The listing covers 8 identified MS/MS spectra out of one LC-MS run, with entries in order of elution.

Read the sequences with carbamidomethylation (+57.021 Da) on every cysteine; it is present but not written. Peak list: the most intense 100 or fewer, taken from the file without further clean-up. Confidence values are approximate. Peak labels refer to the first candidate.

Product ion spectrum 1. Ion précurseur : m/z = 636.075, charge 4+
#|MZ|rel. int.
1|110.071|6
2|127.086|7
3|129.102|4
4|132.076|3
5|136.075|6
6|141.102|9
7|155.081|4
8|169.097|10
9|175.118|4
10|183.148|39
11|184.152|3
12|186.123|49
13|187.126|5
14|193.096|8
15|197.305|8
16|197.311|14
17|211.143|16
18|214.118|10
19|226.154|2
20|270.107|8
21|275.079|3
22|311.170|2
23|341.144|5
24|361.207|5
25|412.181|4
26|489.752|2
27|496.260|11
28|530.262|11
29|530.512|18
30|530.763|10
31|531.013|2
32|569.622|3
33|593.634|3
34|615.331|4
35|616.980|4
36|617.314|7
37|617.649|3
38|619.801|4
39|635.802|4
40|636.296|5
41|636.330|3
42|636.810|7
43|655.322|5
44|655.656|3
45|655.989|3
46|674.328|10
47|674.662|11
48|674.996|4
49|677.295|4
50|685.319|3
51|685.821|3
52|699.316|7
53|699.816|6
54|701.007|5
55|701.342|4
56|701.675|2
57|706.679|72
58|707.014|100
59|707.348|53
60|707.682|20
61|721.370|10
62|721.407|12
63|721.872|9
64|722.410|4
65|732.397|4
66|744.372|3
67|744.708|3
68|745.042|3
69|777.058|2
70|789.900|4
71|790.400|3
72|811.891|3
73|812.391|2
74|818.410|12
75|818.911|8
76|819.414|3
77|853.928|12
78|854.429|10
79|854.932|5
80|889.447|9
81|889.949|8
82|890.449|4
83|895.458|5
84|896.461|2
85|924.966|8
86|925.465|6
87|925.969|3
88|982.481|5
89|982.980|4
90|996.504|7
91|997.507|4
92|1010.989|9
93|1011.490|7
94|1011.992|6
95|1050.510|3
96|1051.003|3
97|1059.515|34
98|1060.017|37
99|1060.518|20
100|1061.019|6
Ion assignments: immonium H 110.071, internal PG-CO 127.086, internal PG 155.081, y1 175.118, internal PL-CO 183.148, internal PL-CO M+1 184.152, a2 186.123, a2 M+1 187.126, internal PL 211.143, b2 214.118, internal PK 226.154, internal PGD 270.107, b3 311.170, internal PGDA 341.144, y6++ 361.207, internal PGDAA 412.181, y4 496.260, y16+++ 569.622, y11++ 615.331, y18+++ 616.980, y18+++ M+1 617.314, y18+++ M+2 617.649, y19+++ 655.322, y19+++ M+1 655.656, y19+++ M+2 655.989, y20+++ 674.328, y20+++ M+1 674.662, y20+++ M+2 674.996, y21+++ 706.679, y21+++ M+1 707.014, y21+++ M+2 707.348, y21+++ M+3 707.682, y13++ 721.370, y6 721.407, y13++ M+1 721.872, y6 M+1 722.410, y22+++ 744.372, y22+++ M+1 744.708, y22+++ M+2 745.042, y14++ 789.900, y14++ M+1 790.400, y15++ 818.410, y15++ M+1 818.911, y15++ M+2 819.414, y16++ 853.928, y16++ M+1 854.429, y16++ M+2 854.932, y17++ 889.447, y17++ M+1 889.949, y17++ M+2 890.449, y18++ 924.966, y18++ M+1 925.465, y18++ M+2 925.969, y19++ 982.481, y19++ M+1 982.980, y20++ 1010.989, y20++ M+1 1011.490, y20++ M+2 1011.992, y21-H2O++ 1050.510, y21-H2O++ M+1 1051.003, y21++ 1059.515, y21++ M+1 1060.017, y21++ M+2 1060.518, y21++ M+3 1061.019
Likeliest peptide: NVPLPGDAAAGHPDRASGHPKPHSR - near certain
Share of listed intensity explained: 79%; From protein: Melatonin-related receptor (GPR50, Q13585); Species: Homo sapiens; Observed mass: 2540.271 Da

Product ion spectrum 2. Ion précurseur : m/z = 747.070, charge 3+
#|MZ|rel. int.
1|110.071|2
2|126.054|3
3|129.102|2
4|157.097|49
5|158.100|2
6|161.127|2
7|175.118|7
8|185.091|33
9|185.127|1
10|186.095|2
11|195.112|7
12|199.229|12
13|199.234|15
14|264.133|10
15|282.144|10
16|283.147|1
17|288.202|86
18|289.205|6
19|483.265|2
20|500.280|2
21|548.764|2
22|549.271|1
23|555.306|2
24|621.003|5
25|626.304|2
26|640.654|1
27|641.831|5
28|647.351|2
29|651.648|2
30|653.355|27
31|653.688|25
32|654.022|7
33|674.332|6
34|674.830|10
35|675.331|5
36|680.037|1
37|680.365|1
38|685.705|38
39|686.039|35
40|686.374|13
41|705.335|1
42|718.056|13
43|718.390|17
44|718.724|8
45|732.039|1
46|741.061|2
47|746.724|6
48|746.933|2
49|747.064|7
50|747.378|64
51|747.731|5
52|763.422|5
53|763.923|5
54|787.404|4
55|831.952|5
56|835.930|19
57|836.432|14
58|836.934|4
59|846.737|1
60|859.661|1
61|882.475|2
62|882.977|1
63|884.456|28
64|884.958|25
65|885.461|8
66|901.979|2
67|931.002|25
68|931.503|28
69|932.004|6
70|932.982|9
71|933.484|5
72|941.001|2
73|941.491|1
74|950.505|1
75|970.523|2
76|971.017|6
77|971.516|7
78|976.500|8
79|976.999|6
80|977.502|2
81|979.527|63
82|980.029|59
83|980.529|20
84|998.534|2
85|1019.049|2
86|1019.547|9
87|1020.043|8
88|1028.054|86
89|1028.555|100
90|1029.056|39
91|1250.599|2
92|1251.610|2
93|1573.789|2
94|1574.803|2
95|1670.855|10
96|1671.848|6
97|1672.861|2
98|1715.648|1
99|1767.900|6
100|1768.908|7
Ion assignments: immonium H 110.071, a2 157.097, a2 M+1 158.100, y1 175.118, b2 185.091, b2 M+1 186.095, internal PP 195.112, b3-H2O 264.133, b3 282.144, b3 M+1 283.147, y2 288.202, y2 M+1 289.205, y4 500.280, y18+++ 653.355, y18+++ M+1 653.688, y18+++ M+2 654.022, y19+++ 685.705, y19+++ M+1 686.039, y19+++ M+2 686.374, y20+++ 718.056, y20+++ M+1 718.390, y20+++ M+2 718.724, precursor-H2O+++ 741.061, precursor+++ 747.064, y14++ 763.422, y14++ M+1 763.923, y15++ 831.952, y16++ 882.475, y16++ M+1 882.977, y17++ 931.002, y17++ M+1 931.503, y17++ M+2 932.004, y18-H2O++ 970.523, y18-NH3++ 971.017, y18-NH3++ M+1 971.516, b19++ 976.500, b19++ M+1 976.999, b19++ M+2 977.502, y18++ 979.527, y18++ M+1 980.029, y18++ M+2 980.529, y19-H2O++ 1019.049, y19-NH3++ 1019.547, y19-NH3++ M+1 1020.043, y19++ 1028.054, y19++ M+1 1028.555, y19++ M+2 1029.056
Likeliest peptide: SPPPPTHSTQLGAPSRKPDLR - near certain
Share of listed intensity explained: 73%; From protein: Myocyte-specific enhancer factor 2D (MEF2D, Q14814); Species: Homo sapiens; Observed mass: 2238.188 Da

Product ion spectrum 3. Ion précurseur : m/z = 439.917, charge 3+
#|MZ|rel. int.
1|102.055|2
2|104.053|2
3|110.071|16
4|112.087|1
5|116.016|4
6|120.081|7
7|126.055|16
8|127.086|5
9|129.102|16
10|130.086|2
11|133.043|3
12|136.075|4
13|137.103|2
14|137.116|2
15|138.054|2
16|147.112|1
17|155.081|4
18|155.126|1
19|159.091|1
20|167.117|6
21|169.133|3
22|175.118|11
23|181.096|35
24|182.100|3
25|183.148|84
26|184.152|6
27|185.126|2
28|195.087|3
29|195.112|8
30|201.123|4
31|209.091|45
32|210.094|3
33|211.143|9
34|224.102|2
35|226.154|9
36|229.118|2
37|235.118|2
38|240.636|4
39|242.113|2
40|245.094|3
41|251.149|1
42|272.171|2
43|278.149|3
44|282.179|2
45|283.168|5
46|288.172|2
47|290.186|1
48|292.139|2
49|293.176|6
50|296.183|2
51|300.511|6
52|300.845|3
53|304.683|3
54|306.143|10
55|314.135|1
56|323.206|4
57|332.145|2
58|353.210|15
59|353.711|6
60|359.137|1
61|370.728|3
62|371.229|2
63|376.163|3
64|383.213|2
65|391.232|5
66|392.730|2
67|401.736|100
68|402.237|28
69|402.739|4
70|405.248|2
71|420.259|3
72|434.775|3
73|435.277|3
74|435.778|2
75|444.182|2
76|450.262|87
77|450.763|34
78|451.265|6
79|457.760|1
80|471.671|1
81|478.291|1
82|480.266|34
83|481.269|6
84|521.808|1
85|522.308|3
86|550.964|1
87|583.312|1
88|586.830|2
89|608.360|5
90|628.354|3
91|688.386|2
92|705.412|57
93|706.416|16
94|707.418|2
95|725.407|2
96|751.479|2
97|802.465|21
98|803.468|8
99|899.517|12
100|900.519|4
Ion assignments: immonium H 110.071, immonium R-NH3 112.087, internal PP-CO 167.117, y1 175.118, a2 181.096, a2 M+1 182.100, internal PI-CO 183.148, internal PI-CO M+1 184.152, internal PP 195.112, b2 209.091, b2 M+1 210.094, internal PI 211.143, internal PK 226.154, y4++ 240.636, a3 278.149, y5++ 304.683, b3 306.143, internal PPK 323.206, y6++ 353.210, y6++ M+1 353.711, y3 383.213, y7++ 401.736, y7++ M+1 402.237, y7++ M+2 402.739, internal PPIP 405.248, internal PPPK 420.259, y8++ 450.262, y8++ M+1 450.763, y8++ M+2 451.265, y4 480.266, y4 M+1 481.269, y5 608.360, internal PPKPAH 628.354, y6-NH3 688.386, y6 705.412, y6 M+1 706.416, y6 M+2 707.418, y7 802.465, y7 M+1 803.468, y8 899.517, y8 M+1 900.519
Likeliest peptide: (-17.03)-QPPIPPPKPAHR - near certain
Share of listed intensity explained: 80%; From protein: Phosphatase and actin regulator 4 (PHACTR4, Q8IZ21); Species: Homo sapiens; Observed mass: 1316.729 Da

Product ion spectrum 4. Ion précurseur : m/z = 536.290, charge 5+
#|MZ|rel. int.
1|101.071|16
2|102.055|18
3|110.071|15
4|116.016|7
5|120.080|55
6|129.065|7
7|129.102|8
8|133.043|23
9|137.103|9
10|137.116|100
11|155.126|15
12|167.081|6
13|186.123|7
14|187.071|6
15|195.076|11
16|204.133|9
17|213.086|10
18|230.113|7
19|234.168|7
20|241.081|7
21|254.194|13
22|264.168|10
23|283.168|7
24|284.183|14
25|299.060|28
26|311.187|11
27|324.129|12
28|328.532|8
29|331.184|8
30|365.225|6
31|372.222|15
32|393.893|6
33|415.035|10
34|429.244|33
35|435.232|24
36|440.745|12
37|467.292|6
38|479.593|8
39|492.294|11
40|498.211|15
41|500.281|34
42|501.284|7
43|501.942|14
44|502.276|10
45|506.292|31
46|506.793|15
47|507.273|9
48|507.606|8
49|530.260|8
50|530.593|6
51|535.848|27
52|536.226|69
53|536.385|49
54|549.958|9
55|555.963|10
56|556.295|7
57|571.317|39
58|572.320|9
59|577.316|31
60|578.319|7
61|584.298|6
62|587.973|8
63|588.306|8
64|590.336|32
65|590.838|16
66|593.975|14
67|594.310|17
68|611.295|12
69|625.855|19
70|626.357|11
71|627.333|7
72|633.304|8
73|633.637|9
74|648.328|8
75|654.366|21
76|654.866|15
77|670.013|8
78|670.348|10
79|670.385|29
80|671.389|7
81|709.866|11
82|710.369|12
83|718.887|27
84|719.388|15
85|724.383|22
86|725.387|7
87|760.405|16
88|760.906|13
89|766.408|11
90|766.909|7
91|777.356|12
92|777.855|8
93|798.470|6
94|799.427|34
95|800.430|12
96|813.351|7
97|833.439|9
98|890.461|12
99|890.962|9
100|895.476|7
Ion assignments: immonium Q 101.071, immonium E 102.055, y1-H2O 129.102, y2-H2O 186.123, y2 204.133, y4 372.222, b10+++ 393.893, y5 429.244, b7-H2O++ 440.745, b13+++ 479.593, y6 500.281, y6 M+1 501.284, b8++ 506.292, b8++ M+1 506.793, b15+++ 555.963, b15+++ M+1 556.295, y7 571.317, y7 M+1 572.320, b10++ 590.336, b10++ M+1 590.838, b16+++ 593.975, b16+++ M+1 594.310, b11++ 625.855, b11++ M+1 626.357, b12++ 654.366, b12++ M+1 654.866, b18+++ 670.013, b18+++ M+1 670.348, y8 670.385, y8 M+1 671.389, b13-NH3++ 710.369, b13++ 718.887, b13++ M+1 719.388, b14-H2O++ 760.405, b14-H2O++ M+1 760.906, y9 799.427, y9 M+1 800.430, b15++ 833.439, b16++ 890.461, b16++ M+1 890.962
Likeliest peptide: RRRVENSIPAAGETQNVEVAAGPAGK - near certain
Share of listed intensity explained: 42%; From protein: Spliceosome associated factor 3, U4/U6 recycling protein (SART3, Q15020); Species: Homo sapiens; Observed mass: 2676.414 Da

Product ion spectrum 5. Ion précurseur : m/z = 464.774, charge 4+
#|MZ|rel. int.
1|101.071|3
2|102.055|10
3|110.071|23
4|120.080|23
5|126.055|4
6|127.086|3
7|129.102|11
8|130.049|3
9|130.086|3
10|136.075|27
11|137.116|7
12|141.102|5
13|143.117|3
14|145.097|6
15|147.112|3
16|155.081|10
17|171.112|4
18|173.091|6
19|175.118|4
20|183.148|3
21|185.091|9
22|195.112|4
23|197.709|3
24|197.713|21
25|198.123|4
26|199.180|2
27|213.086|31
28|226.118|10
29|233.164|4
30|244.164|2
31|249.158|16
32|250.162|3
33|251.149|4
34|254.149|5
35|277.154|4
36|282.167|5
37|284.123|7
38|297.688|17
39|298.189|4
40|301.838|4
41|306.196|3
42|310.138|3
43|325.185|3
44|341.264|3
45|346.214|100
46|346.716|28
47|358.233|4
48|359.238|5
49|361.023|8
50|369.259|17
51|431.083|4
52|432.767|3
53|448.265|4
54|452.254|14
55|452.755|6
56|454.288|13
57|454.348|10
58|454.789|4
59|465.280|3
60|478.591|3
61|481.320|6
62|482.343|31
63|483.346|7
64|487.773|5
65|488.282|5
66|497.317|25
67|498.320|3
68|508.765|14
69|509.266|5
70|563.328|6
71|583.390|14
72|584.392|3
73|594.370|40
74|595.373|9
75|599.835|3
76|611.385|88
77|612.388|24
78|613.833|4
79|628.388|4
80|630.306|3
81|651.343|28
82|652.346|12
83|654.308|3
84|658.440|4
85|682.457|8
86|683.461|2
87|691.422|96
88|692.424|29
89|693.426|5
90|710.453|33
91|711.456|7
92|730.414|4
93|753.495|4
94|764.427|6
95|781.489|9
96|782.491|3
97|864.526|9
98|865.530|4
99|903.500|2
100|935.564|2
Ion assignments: immonium E 102.055, b2-NH3++ 120.080, y1-H2O 129.102, y1-NH3 130.086, internal VA-CO 143.117, internal AT-CO 145.097, y1 147.112, internal AT-H2O 155.081, internal VA 171.112, internal AT 173.091, internal PD-CO 185.091, internal PP 195.112, internal PD 213.086, b4-NH3++ 233.164, y2 244.164, internal APD 284.123, y5++ 297.688, y5++ M+1 298.189, y8+++ 301.838, b5++ 306.196, internal PDP 310.138, a3 341.264, y6++ 346.214, y6++ M+1 346.716, b3 369.259, b8-H2O++ 432.767, internal PPPR 448.265, y8++ 452.254, y8++ M+1 452.755, a4 454.348, b4 482.343, b4 M+1 483.346, y9++ 487.773, y4 497.317, y4 M+1 498.320, a5 583.390, a5 M+1 584.392, y5 594.370, y5 M+1 595.373, b5 611.385, b5 M+1 612.388, a6 682.457, a6 M+1 683.461, y6 691.422, y6 M+1 692.424, y6 M+2 693.426, b6 710.453, b6 M+1 711.456, a7 753.495, b7 781.489, b7 M+1 782.491, b8-H2O 864.526, b8-H2O M+1 865.530, y8 903.500, b9-H2O 935.564
Likeliest peptide: RVLLEVATAPDPPPRPK - near certain
Share of listed intensity explained: 72%; From protein: Helicase SRCAP (SRCAP, Q6ZRS2); Species: Homo sapiens; Observed mass: 1855.067 Da

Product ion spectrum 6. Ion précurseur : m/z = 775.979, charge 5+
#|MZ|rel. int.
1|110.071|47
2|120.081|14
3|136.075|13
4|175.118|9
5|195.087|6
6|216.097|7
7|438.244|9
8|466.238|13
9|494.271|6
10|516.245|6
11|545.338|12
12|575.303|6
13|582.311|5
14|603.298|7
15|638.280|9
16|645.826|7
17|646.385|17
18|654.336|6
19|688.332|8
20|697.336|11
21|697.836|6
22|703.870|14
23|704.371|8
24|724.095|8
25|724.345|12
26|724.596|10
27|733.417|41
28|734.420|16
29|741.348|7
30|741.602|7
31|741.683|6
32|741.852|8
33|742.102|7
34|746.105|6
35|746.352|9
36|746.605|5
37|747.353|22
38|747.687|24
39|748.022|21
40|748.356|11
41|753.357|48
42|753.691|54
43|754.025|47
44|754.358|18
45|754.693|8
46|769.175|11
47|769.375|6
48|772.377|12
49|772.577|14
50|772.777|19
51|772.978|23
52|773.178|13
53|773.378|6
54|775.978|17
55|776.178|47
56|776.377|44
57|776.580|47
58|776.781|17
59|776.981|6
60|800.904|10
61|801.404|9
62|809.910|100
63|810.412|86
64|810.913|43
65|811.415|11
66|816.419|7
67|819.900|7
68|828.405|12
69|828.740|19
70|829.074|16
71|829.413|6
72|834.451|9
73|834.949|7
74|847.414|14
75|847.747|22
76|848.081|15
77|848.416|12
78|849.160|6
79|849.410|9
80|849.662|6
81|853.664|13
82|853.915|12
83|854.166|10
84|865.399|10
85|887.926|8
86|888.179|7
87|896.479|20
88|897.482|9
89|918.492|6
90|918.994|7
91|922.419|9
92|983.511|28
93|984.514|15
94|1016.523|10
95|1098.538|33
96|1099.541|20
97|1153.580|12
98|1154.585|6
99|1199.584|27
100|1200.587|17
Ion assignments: immonium H 110.071, immonium F 120.081, immonium Y 136.075, y1 175.118, internal HG 195.087, b3 216.097, a5 438.244, b5 466.238, y5 545.338, a6 575.303, b11++ 582.311, b6 603.298, b13-NH3++ 645.826, y6 646.385, b13++ 654.336, y13-H2O++ 688.332, y13++ 697.336, y13++ M+1 697.836, b14++ 703.870, b14++ M+1 704.371, y7 733.417, y7 M+1 734.420, y20+++ 753.357, y20+++ M+1 753.691, y20+++ M+2 754.025, y20+++ M+3 754.358, precursor-H2O^5 772.377, precursor-NH3^5 772.577, precursor-NH3^5 M+1 772.777, precursor-NH3^5 M+2 772.978, precursor-NH3^5 M+3 773.178, precursor^5 775.978, precursor^5 M+1 776.178, precursor^5 M+2 776.377, precursor^5 M+3 776.580, b16-H2O++ 800.904, b16-H2O++ M+1 801.404, b16++ 809.910, b16++ M+1 810.412, b16++ M+2 810.913, b16++ M+3 811.415, b8 816.419, b23+++ 828.405, b23+++ M+1 828.740, b23+++ M+2 829.074, b23+++ M+3 829.413, b24+++ 847.414, b24+++ M+1 847.747, b24+++ M+2 848.081, b24+++ M+3 848.416, y8 896.479, y8 M+1 897.482, y9 983.511, y9 M+1 984.514, y10 1098.538, y10 M+1 1099.541, y11 1199.584, y11 M+1 1200.587
Likeliest peptide: GASLHHGRPHLGSVPDFRFPMADGHTDSYSTSAVLR - near certain
Share of listed intensity explained: 76%; From protein: Liprin-alpha-1 (PPFIA1, Q13136); Species: Homo sapiens; Observed mass: 3874.859 Da

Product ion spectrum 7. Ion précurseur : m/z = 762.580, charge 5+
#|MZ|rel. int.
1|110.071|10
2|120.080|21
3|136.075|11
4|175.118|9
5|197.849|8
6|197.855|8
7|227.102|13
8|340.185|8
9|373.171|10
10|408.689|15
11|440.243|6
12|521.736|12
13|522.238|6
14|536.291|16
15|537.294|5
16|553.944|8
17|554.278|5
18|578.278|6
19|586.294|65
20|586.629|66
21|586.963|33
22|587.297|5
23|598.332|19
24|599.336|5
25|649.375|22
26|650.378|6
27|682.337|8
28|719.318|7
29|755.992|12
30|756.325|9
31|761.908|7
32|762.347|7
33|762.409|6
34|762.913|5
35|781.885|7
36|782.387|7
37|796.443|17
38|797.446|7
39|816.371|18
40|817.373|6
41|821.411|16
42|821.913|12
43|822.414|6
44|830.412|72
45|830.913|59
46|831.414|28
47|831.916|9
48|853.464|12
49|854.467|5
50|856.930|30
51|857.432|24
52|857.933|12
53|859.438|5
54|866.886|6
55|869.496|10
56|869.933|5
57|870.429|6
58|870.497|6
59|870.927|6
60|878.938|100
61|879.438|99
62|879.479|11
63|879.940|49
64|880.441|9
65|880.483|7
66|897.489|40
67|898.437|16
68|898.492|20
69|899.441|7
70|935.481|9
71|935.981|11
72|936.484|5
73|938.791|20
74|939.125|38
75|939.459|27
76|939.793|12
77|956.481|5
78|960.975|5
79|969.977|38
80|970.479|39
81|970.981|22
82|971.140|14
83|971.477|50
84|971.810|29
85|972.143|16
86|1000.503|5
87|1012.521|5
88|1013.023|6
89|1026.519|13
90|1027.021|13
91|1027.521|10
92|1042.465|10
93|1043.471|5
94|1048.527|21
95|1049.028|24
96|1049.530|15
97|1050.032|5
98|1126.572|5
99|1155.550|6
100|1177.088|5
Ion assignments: immonium H 110.071, immonium F 120.080, immonium Y 136.075, y1 175.118, internal PE 227.102, internal PEL 340.185, b7-H2O++ 440.243, b4 536.291, b4 M+1 537.294, y15+++ 553.944, y15+++ M+1 554.278, y16+++ 586.294, y16+++ M+1 586.629, y16+++ M+2 586.963, y16+++ M+3 587.297, y4 598.332, y4 M+1 599.336, b5 649.375, b5 M+1 650.378, y12++ 682.337, y14++ 781.885, y14++ M+1 782.387, b6 796.443, b6 M+1 797.446, b17++ 821.411, b17++ M+1 821.913, b17++ M+2 822.414, y15++ 830.412, y15++ M+1 830.913, y15++ M+2 831.414, y15++ M+3 831.916, b18++ 856.930, b18++ M+1 857.432, b18++ M+2 857.933, a7 869.496, y16-H2O++ 869.933, y16-NH3++ 870.429, a7 M+1 870.497, y16-NH3++ M+1 870.927, y16++ 878.938, y16++ M+1 879.438, b7-H2O 879.479, y16++ M+2 879.940, y16++ M+3 880.441, b7-H2O M+1 880.483, b7 897.489, y8 898.437, b7 M+1 898.492, y8 M+1 899.441, y17++ 935.481, y17++ M+1 935.981, y17++ M+2 936.484, y29+++ 938.791, y29+++ M+1 939.125, y29+++ M+2 939.459, y29+++ M+3 939.793, b20-H2O++ 960.975, b20++ 969.977, b20++ M+1 970.479, b20++ M+2 970.981, y30+++ 971.140, y30+++ M+1 971.477, y30+++ M+2 971.810, y30+++ M+3 972.143, b21++ 1026.519, b21++ M+1 1027.021, b21++ M+2 1027.521, y19++ 1048.527, y19++ M+1 1049.028, y19++ M+2 1049.530, y19++ M+3 1050.032
Likeliest peptide: RHLEIFTPPGGGGHGGAAPELPPAQPRPDAGGDFYLR selected as M+1 - very likely
Share of listed intensity explained: 87%; From protein: Forkhead box protein K2 (FOXK2, Q01167); Species: Homo sapiens; Observed mass: 3807.864 Da (M+1 peak)

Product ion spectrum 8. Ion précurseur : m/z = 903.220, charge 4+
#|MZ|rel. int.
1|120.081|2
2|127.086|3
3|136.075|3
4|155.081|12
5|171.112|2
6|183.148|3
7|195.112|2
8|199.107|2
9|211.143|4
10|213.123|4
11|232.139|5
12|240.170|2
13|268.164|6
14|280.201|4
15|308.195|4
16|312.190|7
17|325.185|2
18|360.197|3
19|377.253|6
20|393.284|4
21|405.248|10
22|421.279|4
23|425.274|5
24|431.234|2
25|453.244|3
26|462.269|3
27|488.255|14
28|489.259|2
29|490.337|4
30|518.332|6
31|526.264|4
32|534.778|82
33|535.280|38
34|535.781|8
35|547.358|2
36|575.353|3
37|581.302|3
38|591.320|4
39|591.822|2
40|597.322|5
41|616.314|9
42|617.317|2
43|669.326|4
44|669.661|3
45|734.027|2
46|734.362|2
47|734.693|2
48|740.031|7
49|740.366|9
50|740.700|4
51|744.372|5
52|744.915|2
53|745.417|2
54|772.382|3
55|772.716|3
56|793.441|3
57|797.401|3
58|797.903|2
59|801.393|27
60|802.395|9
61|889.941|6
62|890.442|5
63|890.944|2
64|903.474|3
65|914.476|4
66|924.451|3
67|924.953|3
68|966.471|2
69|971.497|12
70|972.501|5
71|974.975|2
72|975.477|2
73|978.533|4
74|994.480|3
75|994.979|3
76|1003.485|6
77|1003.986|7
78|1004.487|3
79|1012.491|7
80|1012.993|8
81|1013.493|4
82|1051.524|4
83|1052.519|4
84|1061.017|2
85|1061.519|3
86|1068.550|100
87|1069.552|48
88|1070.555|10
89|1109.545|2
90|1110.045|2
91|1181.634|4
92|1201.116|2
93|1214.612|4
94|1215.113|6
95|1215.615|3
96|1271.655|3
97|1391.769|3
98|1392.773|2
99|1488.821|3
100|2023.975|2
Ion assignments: immonium F 120.081, internal GP-CO 127.086, internal GP 155.081, a2 171.112, internal PL-CO 183.148, internal PP 195.112, b2 199.107, internal PL 211.143, y2 232.139, internal IPG 268.164, internal PPL 308.195, b3 312.190, internal PGLG 325.185, y3 360.197, internal PPPL 405.248, internal PPLI 421.279, b4 425.274, y4 431.234, internal PGLGQ 453.244, y5 488.255, y5 M+1 489.259, internal PPPLI 518.332, y11-NH3++ 526.264, y11++ 534.778, y11++ M+1 535.280, y11++ M+2 535.781, internal PPLIPG 575.353, internal PGLGQQ 581.302, y12++ 591.320, y12++ M+1 591.822, b6 597.322, y6 616.314, y6 M+1 617.317, y7 744.372, y15++ 744.915, y15++ M+1 745.417, y16++ 793.441, b15++ 797.401, b15++ M+1 797.903, y8 801.393, y8 M+1 802.395, b17++ 889.941, b17++ M+1 890.442, b17++ M+2 890.944, y9 914.476, b18-H2O++ 924.451, b18-H2O++ M+1 924.953, y10 971.497, y10 M+1 972.501, b19-H2O++ 974.975, b19-H2O++ M+1 975.477, b10 978.533, b20-H2O++ 1003.485, b20-H2O++ M+1 1003.986, b20-H2O++ M+2 1004.487, b20++ 1012.491, b20++ M+1 1012.993, b20++ M+2 1013.493, y11-NH3 1051.524, y11-NH3 M+1 1052.519, b21++ 1061.017, b21++ M+1 1061.519, y11 1068.550, y11 M+1 1069.552, y11 M+2 1070.555, b22++ 1109.545, b22++ M+1 1110.045, y12 1181.634, b24++ 1214.612, b24++ M+1 1215.113, b24++ M+2 1215.615, y14 1391.769, y14 M+1 1392.773, y15 1488.821, b20 2023.975
Likeliest peptide: TPLLGDGPRAPFNQEGQSTGPPPLIPGLGQQGAQGR selected as M+1 - very likely
Share of listed intensity explained: 87%; From protein: pre-mRNA 3' end processing protein WDR33 (WDR33, Q9C0J8); Species: Homo sapiens; Observed mass: 3608.851 Da (M+1 peak)

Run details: Source organism: Homo sapiens. Experimental condition: strain: HEK293; material: cells; method: SILAC labelling; fraction: 04. The proteins underwent trypsin digestion. How were the ions fragmented? By HCD.